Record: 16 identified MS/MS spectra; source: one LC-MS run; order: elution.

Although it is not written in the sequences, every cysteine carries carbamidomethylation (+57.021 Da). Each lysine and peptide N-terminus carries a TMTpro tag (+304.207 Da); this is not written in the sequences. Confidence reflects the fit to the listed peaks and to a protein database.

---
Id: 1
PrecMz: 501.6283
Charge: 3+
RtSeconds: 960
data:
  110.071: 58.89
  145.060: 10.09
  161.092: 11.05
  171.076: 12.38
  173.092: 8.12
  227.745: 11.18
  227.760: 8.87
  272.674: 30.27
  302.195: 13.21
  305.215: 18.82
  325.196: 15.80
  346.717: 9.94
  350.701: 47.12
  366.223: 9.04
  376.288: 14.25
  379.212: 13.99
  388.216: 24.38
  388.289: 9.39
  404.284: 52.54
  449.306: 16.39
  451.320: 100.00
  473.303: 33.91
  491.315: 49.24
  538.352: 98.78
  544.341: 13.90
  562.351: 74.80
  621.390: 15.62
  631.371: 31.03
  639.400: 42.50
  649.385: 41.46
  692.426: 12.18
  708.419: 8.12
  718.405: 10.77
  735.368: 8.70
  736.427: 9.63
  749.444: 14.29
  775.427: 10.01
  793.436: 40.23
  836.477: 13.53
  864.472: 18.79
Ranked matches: {"VSASSGATSK": "99%"}
Elemental formula: C51[13C]14H113N13[15N]4O22
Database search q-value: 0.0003
Fragment ions: 451.320 (y1), 538.352 (y2), 639.400 (y3), 404.284 (b1), 491.315 (b2), 562.351 (b3), 649.385 (b4), 793.436 (b6), 864.472 (b7), 621.390 (y3-H2O), 692.426 (y4-H2O), 346.717 (y4-H2O++), 749.444 (y5-H2O), 836.477 (y6-H2O), 473.303 (b2-H2O), 544.341 (b3-H2O), 631.371 (b4-H2O), 718.405 (b5-H2O), 775.427 (b6-H2O), 376.288 (a1), 145.060 (int(SG)), 173.092 (int(AT)), 305.215 (intact tag)

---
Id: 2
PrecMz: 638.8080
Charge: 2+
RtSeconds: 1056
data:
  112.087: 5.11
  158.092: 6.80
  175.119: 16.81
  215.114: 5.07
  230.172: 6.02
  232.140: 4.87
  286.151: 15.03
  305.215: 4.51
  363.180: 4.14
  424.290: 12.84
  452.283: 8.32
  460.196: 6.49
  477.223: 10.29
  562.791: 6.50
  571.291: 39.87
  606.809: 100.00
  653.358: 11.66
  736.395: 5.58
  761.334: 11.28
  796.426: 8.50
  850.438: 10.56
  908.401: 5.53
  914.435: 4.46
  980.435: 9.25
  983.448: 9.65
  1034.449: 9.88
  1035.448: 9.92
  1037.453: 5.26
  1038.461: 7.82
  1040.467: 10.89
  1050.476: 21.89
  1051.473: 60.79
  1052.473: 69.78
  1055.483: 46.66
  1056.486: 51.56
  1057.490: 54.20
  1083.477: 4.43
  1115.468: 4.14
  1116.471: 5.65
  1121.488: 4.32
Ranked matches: {"FGSGM(ox)NMGR": "90%"}
Elemental formula: C46[13C]7H86N14[15N]2O16S2
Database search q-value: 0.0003
Fragment ions: 175.119 (y1), 232.140 (y2), 363.180 (y3), 477.223 (y4), 452.283 (b1), 653.358 (b4), 914.435 (b6), 158.092 (y1-NH3), 215.114 (y2-NH3), 460.196 (y4-NH3), 761.334 (y8-CH4SO), 736.395 (b5-CH4SO), 850.438 (b6-CH4SO), 424.290 (a1), 606.809 (precursor-CH4SO++), 112.087 (immonium R-NH3), 305.215 (intact tag)

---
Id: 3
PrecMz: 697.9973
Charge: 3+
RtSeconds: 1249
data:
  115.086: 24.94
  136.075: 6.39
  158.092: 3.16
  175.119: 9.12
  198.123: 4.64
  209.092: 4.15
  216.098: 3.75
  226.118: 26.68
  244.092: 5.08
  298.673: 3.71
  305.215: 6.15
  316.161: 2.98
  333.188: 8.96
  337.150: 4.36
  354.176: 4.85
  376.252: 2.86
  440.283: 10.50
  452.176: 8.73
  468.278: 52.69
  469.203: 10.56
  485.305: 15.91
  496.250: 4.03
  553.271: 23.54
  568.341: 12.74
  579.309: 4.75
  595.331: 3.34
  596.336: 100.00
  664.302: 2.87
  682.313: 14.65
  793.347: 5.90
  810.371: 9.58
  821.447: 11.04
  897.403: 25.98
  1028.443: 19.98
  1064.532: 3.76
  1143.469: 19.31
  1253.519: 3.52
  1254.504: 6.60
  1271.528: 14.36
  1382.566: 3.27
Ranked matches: {"YQPQQDMSQEGYGTR": "99%"}
Elemental formula: C82[13C]7H135N23[15N]2O31S
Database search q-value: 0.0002
Fragment ions: 175.119 (y1), 333.188 (y3), 496.250 (y4), 553.271 (y5), 682.313 (y6), 810.371 (y7), 897.403 (y8), 1028.443 (y9), 1143.469 (y10), 1271.528 (y11), 468.278 (b1), 596.336 (b2), 821.447 (b4), 1064.532 (b6), 158.092 (y1-NH3), 316.161 (y3-NH3), 664.302 (y6-H2O), 793.347 (y7-NH3), 1253.519 (y11-H2O), 1254.504 (y11-NH3), 1382.566 (y12-NH3), 579.309 (b2-NH3), 440.283 (a1), 568.341 (a2), 198.123 (int(QP-CO)), 216.098 (int(SQ)), 226.118 (int(QP)), 244.092 (int(QD)), 354.176 (int(QPQ)), 469.203 (int(PQQD)), 136.075 (immonium Y), 305.215 (intact tag)

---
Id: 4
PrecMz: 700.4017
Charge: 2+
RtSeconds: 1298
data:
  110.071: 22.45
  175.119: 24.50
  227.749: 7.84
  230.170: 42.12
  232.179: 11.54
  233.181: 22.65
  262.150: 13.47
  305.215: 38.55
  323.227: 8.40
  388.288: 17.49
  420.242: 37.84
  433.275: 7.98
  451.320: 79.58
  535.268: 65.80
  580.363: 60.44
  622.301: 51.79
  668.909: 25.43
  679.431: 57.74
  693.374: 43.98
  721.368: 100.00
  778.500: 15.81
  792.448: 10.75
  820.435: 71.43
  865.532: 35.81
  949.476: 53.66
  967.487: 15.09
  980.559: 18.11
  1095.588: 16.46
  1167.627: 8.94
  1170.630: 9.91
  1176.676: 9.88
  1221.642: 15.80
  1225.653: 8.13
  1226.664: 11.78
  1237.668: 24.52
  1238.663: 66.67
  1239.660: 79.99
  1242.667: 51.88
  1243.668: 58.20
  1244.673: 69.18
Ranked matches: {"DDSVVEK": "99%"}
Elemental formula: C48[13C]14H104N10[15N]4O21
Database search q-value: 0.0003
Fragment ions: 451.320 (y1), 580.363 (y2), 679.431 (y3), 778.500 (y4), 865.532 (y5), 980.559 (y6), 420.242 (b1), 535.268 (b2), 622.301 (b3), 721.368 (b4), 820.435 (b5), 949.476 (b6), 693.374 (a4), 792.448 (a5), 305.215 (intact tag)

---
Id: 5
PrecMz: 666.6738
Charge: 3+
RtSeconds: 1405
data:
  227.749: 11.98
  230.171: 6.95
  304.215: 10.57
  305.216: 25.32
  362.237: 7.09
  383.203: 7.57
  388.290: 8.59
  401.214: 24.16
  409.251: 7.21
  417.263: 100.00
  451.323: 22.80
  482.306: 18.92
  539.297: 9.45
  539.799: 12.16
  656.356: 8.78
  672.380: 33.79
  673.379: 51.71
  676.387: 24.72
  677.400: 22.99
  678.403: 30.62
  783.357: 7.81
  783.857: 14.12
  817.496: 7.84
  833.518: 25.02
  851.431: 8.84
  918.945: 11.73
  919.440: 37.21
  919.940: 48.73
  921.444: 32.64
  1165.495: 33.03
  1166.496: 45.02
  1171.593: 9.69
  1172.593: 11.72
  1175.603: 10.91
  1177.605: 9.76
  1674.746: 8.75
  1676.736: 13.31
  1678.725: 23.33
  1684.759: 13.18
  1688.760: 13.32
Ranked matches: {"GWEEDEDPERK": "99%"}
Elemental formula: C74[13C]14H134N18[15N]4O30
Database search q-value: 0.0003
Fragment ions: 451.323 (y1), 304.215 (y2++), 833.518 (y4), 417.263 (y4++), 539.297 (y6++), 362.237 (b1), 1165.495 (b7), 383.203 (int(PER)), 305.216 (intact tag), 539.799 (y6++ iso1), 1166.496 (b7 iso1)

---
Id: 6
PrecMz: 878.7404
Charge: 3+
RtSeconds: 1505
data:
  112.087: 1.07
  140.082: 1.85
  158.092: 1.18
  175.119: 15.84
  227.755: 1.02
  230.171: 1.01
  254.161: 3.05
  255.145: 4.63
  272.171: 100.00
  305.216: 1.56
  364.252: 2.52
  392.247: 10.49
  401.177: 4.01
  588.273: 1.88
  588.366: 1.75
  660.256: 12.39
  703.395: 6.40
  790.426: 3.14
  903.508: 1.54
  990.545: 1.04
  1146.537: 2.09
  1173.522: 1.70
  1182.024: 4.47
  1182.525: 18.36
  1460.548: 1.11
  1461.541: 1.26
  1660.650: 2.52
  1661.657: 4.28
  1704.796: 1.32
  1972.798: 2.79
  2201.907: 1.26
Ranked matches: {"SPVDSLSSSSSSYDGSDREDPR": "90%"}
Elemental formula: C100[13C]7H169N29[15N]2O46
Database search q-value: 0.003
Fragment ions: 175.119 (y1), 272.171 (y2), 392.247 (b1), 588.366 (b3), 703.395 (b4), 790.426 (b5), 903.508 (b6), 990.545 (b7), 1182.024 (b20++), 158.092 (y1-NH3), 254.161 (y2-H2O), 255.145 (y2-NH3), 364.252 (a1), 401.177 (int(DRE)), 112.087 (immonium R-NH3), 305.216 (intact tag)

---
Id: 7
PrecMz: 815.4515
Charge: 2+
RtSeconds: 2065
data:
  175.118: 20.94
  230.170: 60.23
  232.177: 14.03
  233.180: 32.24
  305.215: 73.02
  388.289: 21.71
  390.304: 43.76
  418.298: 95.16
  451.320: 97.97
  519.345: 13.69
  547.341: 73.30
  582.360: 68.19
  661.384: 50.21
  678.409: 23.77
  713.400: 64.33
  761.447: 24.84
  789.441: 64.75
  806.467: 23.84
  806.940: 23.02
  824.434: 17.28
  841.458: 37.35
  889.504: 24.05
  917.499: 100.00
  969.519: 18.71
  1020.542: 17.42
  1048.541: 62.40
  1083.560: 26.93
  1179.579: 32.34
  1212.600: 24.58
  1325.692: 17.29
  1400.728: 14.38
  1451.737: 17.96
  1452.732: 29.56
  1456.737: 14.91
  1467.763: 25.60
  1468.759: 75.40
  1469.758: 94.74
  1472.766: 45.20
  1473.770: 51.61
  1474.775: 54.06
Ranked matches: {"LENQQMMK": "99%"}
Elemental formula: C57[13C]14H122N14[15N]4O20S2
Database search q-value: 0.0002
Fragment ions: 451.320 (y1), 582.360 (y2), 713.400 (y3), 841.458 (y4), 969.519 (y5), 1083.560 (y6), 1212.600 (y7), 418.298 (b1), 547.341 (b2), 661.384 (b3), 789.441 (b4), 917.499 (b5), 1048.541 (b6), 1179.579 (b7), 824.434 (y4-NH3), 390.304 (a1), 519.345 (a2), 761.447 (a4), 889.504 (a5), 1020.542 (a6), 806.940 (precursor-NH3++), 305.215 (intact tag)

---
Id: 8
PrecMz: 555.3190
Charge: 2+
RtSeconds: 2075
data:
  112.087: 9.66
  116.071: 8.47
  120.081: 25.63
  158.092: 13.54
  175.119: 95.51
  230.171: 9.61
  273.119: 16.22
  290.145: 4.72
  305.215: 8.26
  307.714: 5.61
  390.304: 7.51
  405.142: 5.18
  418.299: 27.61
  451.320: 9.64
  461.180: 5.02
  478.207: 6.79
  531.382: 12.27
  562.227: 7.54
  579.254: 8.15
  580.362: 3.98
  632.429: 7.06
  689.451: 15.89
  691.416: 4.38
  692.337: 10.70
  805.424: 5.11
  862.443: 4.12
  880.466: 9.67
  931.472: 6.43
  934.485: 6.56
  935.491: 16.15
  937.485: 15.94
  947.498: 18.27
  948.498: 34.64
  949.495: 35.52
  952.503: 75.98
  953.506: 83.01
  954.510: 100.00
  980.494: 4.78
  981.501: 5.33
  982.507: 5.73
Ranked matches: {"LITGMDR": "99%"}
Elemental formula: C41[13C]7H85N11[15N]2O14S
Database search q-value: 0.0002
Fragment ions: 175.119 (y1), 290.145 (y2), 478.207 (y4), 579.254 (y5), 692.337 (y6), 418.299 (b1), 531.382 (b2), 632.429 (b3), 689.451 (b4), 158.092 (y1-NH3), 273.119 (y2-NH3), 461.180 (y4-NH3), 562.227 (y5-NH3), 390.304 (a1), 405.142 (int(TGMD)), 112.087 (immonium R-NH3), 305.215 (intact tag)

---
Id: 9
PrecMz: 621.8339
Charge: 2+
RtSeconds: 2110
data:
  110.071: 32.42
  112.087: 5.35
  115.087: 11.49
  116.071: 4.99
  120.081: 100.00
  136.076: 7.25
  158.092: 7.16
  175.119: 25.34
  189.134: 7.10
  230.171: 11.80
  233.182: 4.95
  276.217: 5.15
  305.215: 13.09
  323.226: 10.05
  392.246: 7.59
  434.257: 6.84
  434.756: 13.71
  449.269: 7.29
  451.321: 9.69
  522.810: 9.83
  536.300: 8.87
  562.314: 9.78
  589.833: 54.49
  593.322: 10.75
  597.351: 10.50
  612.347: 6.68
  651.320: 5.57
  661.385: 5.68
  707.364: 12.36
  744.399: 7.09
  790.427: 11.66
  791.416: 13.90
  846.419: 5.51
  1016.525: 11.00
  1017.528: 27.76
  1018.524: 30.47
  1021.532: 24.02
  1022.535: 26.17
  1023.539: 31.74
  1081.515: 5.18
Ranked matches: {"M(ox)GGNQLFR": "90%"}
Elemental formula: C47[13C]7H88N14[15N]2O15S
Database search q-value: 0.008
Fragment ions: 175.119 (y1), 791.416 (y7), 158.092 (y1-NH3), 744.399 (b5-CH4SO), 589.833 (precursor-CH4SO++), 112.087 (immonium R-NH3), 120.081 (immonium F), 305.215 (intact tag)

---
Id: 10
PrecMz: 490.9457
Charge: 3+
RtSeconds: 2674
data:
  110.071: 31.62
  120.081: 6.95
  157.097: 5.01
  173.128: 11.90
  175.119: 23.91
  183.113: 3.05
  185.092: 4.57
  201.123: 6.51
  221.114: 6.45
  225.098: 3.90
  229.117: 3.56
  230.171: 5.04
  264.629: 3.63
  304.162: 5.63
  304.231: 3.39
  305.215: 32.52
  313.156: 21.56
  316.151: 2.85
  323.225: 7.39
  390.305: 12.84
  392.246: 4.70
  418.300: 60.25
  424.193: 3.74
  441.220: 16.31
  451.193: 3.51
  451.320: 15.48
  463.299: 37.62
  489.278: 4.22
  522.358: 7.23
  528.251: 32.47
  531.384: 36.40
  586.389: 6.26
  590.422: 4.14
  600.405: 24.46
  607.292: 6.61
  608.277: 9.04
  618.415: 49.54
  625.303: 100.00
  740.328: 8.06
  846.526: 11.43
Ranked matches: {"LLSLDPSHER": "99%"}
Elemental formula: C58[13C]7H108N16[15N]2O20
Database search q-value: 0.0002
Fragment ions: 175.119 (y1), 304.162 (y2), 441.220 (y3), 221.114 (y3++), 528.251 (y4), 264.629 (y4++), 625.303 (y5), 313.156 (y5++), 740.328 (y6), 418.300 (b1), 531.384 (b2), 618.415 (b3), 846.526 (b5), 424.193 (y3-NH3), 607.292 (y5-H2O), 608.277 (y5-NH3), 600.405 (b3-H2O), 390.305 (a1), 590.422 (a3), 157.097 (int(PS-CO)), 173.128 (int(LS-CO)), 183.113 (int(LS-H2O)), 185.092 (int(PS)), 201.123 (int(LS)), 225.098 (int(SH)), 229.117 (int(LD)), 316.151 (int(SLD)), 451.193 (int(PSHE)), 110.071 (immonium H), 305.215 (intact tag)

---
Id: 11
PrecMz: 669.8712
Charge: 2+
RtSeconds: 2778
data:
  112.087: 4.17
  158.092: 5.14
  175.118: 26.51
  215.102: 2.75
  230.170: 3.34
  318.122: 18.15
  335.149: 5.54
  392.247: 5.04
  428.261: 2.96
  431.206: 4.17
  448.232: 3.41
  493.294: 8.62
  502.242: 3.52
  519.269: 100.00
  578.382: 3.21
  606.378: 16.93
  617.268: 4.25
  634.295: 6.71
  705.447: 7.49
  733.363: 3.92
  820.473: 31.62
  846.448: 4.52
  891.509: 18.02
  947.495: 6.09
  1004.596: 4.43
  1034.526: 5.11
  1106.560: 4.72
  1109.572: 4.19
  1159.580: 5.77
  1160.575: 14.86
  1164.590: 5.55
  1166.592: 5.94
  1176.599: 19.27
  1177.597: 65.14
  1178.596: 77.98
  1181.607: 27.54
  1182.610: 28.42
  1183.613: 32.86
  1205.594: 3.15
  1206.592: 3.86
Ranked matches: {"STLVDALCR": "99%"}
Elemental formula: C50[13C]7H100N14[15N]2O18S
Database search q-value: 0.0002
Fragment ions: 175.118 (y1), 335.149 (y2), 448.232 (y3), 519.269 (y4), 634.295 (y5), 733.363 (y6), 846.448 (y7), 947.495 (y8), 392.247 (b1), 493.294 (b2), 606.378 (b3), 705.447 (b4), 820.473 (b5), 891.509 (b6), 1004.596 (b7), 158.092 (y1-NH3), 318.122 (y2-NH3), 431.206 (y3-NH3), 502.242 (y4-NH3), 617.268 (y5-NH3), 578.382 (a3), 215.102 (int(VD)), 112.087 (immonium R-NH3)

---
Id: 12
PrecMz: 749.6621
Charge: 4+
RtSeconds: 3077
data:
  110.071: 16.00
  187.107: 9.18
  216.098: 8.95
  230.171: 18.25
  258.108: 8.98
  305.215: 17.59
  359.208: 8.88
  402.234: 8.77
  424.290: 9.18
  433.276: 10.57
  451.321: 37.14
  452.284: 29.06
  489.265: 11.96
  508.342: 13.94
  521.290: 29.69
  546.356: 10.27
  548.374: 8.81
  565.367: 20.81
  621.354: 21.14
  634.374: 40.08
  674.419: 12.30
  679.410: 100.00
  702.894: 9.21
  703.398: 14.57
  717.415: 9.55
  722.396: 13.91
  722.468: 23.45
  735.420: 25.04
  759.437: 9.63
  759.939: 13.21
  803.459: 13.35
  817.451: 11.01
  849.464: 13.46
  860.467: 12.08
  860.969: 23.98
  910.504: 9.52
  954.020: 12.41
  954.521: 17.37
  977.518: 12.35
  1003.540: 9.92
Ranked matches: {"SEITNQLSVSDINSQSVGGARPK": "90%"}
Elemental formula: C114[13C]14H217N33[15N]4O44
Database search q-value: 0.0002
Fragment ions: 451.321 (y1), 548.374 (y2), 702.894 (y11++), 759.437 (y12++), 860.467 (y14++), 521.290 (b2), 634.374 (b3), 735.420 (b4), 849.464 (b5), 977.518 (b6), 717.415 (b4-H2O), 305.215 (intact tag), 703.398 (y11++ iso1), 759.939 (y12++ iso1), 860.969 (y14++ iso1)

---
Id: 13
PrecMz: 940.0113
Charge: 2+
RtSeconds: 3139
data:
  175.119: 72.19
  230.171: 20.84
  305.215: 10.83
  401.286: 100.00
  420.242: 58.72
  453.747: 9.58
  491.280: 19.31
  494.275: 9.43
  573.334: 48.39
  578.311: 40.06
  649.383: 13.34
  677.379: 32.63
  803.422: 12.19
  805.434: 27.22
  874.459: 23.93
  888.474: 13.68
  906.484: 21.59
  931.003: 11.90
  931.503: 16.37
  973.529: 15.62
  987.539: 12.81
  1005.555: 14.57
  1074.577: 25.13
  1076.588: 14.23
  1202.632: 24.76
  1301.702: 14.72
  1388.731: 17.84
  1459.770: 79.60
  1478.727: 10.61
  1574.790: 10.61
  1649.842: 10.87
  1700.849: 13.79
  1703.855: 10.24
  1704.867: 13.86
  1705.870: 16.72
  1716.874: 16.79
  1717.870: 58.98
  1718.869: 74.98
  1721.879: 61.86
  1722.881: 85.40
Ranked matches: {"DASVQTVATEGDLLR": "99%"}
Elemental formula: C73[13C]7H136N20[15N]2O29
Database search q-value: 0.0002
Fragment ions: 175.119 (y1), 401.286 (y3), 573.334 (y5), 803.422 (y7), 874.459 (y8), 973.529 (y9), 1074.577 (y10), 1202.632 (y11), 1301.702 (y12), 1388.731 (y13), 1459.770 (y14), 420.242 (b1), 491.280 (b2), 578.311 (b3), 677.379 (b4), 805.434 (b5), 906.484 (b6), 1005.555 (b7), 1076.588 (b8), 1478.727 (b12), 888.474 (b6-H2O), 987.539 (b7-H2O), 1574.790 (b13-NH3), 649.383 (a4), 931.003 (precursor-H2O++), 931.503 (precursor-NH3++), 305.215 (intact tag)

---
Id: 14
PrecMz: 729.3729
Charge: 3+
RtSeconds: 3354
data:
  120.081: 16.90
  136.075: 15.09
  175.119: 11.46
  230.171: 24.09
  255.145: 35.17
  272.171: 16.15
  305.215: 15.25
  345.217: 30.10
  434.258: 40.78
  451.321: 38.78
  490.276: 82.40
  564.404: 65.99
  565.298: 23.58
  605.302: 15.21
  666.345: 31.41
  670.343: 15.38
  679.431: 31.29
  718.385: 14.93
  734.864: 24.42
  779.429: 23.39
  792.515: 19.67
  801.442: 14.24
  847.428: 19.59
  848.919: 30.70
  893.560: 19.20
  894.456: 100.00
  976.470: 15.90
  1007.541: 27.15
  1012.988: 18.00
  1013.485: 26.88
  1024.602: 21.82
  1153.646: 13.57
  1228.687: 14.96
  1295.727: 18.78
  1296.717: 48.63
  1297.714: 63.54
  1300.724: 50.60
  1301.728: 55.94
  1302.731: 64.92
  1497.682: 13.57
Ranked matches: {"RLDEYTQEEIDAFPR": "99%"}
Elemental formula: C90[13C]7H149N23[15N]2O32
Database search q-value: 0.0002
Fragment ions: 175.119 (y1), 272.171 (y2), 490.276 (y4), 605.302 (y5), 718.385 (y6), 847.428 (y7), 976.470 (y8), 1497.682 (y12), 345.217 (b3++), 670.343 (b8++), 734.864 (b9++), 848.919 (b11++), 255.145 (y2-NH3), 801.442 (b4-NH3), 120.081 (immonium F), 136.075 (immonium Y), 305.215 (intact tag)

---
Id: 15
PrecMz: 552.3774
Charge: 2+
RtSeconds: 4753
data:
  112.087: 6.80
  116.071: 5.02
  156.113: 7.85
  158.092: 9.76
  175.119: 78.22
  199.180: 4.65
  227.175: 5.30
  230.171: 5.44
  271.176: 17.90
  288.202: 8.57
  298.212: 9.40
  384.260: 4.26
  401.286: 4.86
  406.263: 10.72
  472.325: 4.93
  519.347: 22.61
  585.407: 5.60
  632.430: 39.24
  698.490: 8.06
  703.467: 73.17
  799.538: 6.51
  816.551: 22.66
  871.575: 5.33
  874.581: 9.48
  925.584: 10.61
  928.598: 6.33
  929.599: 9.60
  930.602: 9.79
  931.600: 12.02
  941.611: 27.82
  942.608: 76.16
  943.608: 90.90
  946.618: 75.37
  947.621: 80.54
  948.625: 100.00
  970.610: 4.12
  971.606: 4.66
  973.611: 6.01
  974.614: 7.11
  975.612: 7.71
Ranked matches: {"TLLAILR": "95%"}
Elemental formula: C45[13C]7H95N11[15N]2O12
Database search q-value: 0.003
Fragment ions: 175.119 (y1), 288.202 (y2), 401.286 (y3), 472.325 (y4), 585.407 (y5), 698.490 (y6), 406.263 (b1), 519.347 (b2), 632.430 (b3), 703.467 (b4), 816.551 (b5), 158.092 (y1-NH3), 271.176 (y2-NH3), 384.260 (y3-NH3), 298.212 (int(LLA)), 112.087 (immonium R-NH3)

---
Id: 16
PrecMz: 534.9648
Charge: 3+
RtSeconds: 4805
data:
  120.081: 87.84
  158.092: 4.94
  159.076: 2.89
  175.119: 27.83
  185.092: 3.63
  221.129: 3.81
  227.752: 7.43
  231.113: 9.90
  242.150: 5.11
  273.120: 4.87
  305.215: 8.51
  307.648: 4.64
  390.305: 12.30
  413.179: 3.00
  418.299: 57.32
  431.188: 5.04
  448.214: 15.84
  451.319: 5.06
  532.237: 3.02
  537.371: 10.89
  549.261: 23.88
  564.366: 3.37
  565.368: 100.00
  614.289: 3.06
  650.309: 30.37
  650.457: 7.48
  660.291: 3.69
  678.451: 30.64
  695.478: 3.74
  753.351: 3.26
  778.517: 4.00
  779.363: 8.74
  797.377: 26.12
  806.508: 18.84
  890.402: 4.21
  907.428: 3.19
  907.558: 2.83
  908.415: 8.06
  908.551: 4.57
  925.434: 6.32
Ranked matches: {"LFLQFTTGTDR": "99%"}
Elemental formula: C67[13C]7H116N16[15N]2O21
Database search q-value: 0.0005
Fragment ions: 175.119 (y1), 448.214 (y4), 549.261 (y5), 650.309 (y6), 797.377 (y7), 925.434 (y8), 418.299 (b1), 565.368 (b2), 678.451 (b3), 806.508 (b4), 158.092 (y1-NH3), 273.120 (y2-NH3), 431.188 (y4-NH3), 532.237 (y5-NH3), 779.363 (y7-H2O), 907.428 (y8-H2O), 908.415 (y8-NH3), 390.305 (a1), 537.371 (a2), 650.457 (a3), 778.517 (a4), 159.076 (int(TG)), 242.150 (int(LQ)), 120.081 (immonium F), 305.215 (intact tag)

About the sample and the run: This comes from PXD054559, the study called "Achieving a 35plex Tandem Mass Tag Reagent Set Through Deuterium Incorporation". Sample species: Homo sapiens. Sample details: material: cells. The peptides come from proteins digested with trypsin. Tandem mass spectra were obtained by HCD.